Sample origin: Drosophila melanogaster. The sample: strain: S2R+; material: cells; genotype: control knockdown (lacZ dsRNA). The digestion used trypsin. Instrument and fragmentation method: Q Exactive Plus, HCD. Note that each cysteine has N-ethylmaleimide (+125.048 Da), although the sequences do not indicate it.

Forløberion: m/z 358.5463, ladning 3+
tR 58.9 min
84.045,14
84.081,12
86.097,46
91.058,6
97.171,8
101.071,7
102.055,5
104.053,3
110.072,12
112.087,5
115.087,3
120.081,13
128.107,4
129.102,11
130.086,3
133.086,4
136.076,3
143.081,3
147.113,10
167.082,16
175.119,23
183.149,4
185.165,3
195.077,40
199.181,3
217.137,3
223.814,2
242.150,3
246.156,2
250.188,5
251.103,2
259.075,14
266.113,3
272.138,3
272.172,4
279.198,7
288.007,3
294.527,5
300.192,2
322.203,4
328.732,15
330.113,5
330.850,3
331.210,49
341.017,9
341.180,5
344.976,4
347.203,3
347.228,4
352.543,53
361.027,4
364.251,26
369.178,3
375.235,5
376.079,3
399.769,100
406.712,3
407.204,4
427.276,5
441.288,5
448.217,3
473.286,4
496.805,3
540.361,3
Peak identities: {"imm. Q-NH3": 84.045, "imm. L/I": 86.097, "a1": 101.071, "imm. M": 104.053, "imm. R-NH3": 112.087, "int(AA-CO)": 115.087, "int(AA)": 143.081, "y1": 175.119, "int(AAV)": 242.150, "b2-NH3": 259.075, "y4^2": 279.198, "y5^2": 328.732, "b3-NH3": 330.113, "precursor-H2O^3": 352.543, "y6^2": 364.251, "y7^2": 399.769, "y3-NH3": 427.276, "y8-CH4SO^2": 441.288, "y8^2": 473.286, "y4-NH3": 540.361}
Call: QM(ox)AAVLLRR
Confidence: 0.99
Formula: C45H84N16O12S
Precursor error: -0.4 ppm
Explained intensity: 53%
Backbone bonds with an ion: 6 of 8
Source protein: FI07923p (Karybeta3, Q9VN44)
Residues: 57-65
Taxon: Drosophila melanogaster